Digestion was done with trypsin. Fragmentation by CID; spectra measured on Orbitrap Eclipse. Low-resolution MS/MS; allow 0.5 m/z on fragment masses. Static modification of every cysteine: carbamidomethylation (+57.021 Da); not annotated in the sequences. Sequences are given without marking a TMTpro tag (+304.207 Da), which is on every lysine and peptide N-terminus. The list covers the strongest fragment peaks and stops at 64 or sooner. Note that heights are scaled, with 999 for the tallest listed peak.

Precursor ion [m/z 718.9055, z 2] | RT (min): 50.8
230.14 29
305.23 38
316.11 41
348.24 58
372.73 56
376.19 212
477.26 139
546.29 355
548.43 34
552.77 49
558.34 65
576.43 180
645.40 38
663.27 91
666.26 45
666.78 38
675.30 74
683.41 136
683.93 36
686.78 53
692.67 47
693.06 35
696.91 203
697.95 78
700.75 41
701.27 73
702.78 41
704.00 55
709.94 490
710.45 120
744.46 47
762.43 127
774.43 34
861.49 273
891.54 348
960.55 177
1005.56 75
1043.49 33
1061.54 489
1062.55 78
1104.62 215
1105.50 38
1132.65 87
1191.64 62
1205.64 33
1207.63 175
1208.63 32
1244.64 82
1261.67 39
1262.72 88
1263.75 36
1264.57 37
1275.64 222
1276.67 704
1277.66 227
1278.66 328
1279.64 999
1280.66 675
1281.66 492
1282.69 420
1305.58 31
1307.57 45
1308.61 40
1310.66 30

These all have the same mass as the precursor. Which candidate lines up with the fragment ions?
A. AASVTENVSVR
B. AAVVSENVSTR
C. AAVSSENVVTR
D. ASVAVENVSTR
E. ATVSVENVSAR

ATVSVENVSAR, candidate E. Series b and y, matched ions: 3 for A, 8 for B, 6 for C, 5 for D and 16 for E.

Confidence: 0.99
Matched peaks:
m/z 546.29: y5
m/z 675.30: y6
m/z 774.43: y7
m/z 861.49: y8
m/z 960.55: y9
m/z 1061.54: y10
m/z 376.19: b1
m/z 477.26: b2
m/z 576.43: b3
m/z 663.27: b4
m/z 762.43: b5
m/z 891.54: b6
m/z 1005.56: b7
m/z 1104.62: b8
m/z 1191.64: b9
m/z 1262.72: b10
m/z 316.11: y3-NH3
m/z 1043.49: y10-H2O
m/z 558.34: b3-H2O
m/z 645.40: b4-H2O
m/z 744.46: b5-H2O
m/z 1244.64: b10-H2O
m/z 348.24: a1
m/z 548.43: a3
m/z 709.94: p-H2O++
m/z 1062.55: y10 iso1
m/z 1105.50: b8 iso1
m/z 1263.75: b10 iso1